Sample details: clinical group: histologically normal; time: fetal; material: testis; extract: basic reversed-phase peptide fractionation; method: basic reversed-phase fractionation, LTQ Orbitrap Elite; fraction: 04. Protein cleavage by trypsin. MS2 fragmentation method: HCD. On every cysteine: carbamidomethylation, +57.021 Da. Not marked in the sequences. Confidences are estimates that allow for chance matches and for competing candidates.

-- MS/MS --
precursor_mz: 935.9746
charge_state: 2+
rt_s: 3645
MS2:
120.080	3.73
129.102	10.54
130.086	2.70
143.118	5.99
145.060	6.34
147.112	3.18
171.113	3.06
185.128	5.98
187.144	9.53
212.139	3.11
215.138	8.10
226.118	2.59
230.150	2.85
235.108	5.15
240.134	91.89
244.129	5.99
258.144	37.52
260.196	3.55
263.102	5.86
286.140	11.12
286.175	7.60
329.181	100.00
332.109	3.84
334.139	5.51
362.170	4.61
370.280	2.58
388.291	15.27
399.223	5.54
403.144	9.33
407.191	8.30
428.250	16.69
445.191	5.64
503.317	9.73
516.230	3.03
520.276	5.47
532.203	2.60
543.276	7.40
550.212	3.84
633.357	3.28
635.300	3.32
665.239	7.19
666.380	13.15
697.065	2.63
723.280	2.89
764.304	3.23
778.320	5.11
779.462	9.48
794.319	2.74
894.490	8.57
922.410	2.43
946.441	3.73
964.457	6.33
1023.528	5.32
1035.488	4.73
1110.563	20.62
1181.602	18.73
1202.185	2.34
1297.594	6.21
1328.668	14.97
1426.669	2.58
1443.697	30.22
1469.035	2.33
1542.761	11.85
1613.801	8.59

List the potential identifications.
[+43.0058]-TIAVDFASEDIYDKIK
Conf.: 0.99
Other contenders: none found

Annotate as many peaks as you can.
ion	m/z
imm F	120.080
y1-H2O	129.102
y1-NH3	130.086
int AV-CO	143.118
b1	145.060
y1	147.112
int AV	171.113
int IA	185.128
a2	230.150
int DF-CO	235.108
b2-H2O	240.134
int DK	244.129
b2	258.144
y2	260.196
int DF	263.102
int AVD	286.140
b3	329.181
int SED	332.109
int DFA	334.139
int VDF	362.170
y3-H2O	370.280
y3	388.291
int IAVD	399.223
int ASED	403.144
int YDK	407.191
b4	428.250
int SEDI	445.191
y4	503.317
int IYDK	520.276
b5	543.276
y5	666.380
y6	779.462
y7	894.490
y8	1023.528
y9	1110.563
y10	1181.602
y11	1328.668
y12-NH3	1426.669
y12	1443.697
y13	1542.761
y14	1613.801